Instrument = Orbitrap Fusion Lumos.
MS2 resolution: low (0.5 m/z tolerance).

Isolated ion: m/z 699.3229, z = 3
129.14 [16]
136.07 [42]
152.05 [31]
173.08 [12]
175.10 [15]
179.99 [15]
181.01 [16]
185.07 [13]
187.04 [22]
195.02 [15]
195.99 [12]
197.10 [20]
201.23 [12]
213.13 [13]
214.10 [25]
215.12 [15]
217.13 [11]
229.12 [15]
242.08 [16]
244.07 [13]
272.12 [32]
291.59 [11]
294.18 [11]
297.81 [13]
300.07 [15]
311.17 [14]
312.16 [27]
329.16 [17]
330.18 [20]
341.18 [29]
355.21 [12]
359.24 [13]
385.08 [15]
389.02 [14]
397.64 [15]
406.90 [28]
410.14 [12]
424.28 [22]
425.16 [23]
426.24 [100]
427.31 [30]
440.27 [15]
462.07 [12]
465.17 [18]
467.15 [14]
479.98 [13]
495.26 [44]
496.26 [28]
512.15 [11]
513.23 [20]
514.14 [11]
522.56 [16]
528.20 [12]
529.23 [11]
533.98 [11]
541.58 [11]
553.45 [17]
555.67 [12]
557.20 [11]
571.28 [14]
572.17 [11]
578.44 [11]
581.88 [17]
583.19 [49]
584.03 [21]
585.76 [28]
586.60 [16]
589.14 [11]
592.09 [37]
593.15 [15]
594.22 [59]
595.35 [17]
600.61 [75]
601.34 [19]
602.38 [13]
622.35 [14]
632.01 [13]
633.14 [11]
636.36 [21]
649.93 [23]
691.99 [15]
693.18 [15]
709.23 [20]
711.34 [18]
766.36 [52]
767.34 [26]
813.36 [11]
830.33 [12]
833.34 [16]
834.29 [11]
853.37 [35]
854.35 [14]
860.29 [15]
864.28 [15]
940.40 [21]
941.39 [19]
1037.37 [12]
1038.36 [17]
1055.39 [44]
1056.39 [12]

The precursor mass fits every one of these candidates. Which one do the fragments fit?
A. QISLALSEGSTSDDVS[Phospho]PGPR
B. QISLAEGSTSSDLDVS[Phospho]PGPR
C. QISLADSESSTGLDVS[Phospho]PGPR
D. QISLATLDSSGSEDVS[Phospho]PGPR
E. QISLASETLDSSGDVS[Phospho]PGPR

Option E: QISLASETLDSSGDVS[Phospho]PGPR.

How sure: firm
Fragment matches: {"175.10": "y1", "242.08": "b2", "272.12": "y2", "311.17": "b3-H2O or y3-H2O", "312.16": "b3-NH3 or y3-NH3", "329.16": "y3 or b3", "426.24": "y4", "427.31": "y4+i", "495.26": "y5-H3PO4 or b5-H2O", "513.23": "b5", "594.22": "y6-H3PO4", "595.35": "y6-H3PO4+i", "711.34": "b7-H2O", "766.36": "y8-H3PO4", "767.34": "y8-H3PO4+i", "830.33": "b8", "853.37": "y9-H3PO4", "854.35": "y9-H3PO4+i", "864.28": "y8", "1038.36": "y10"}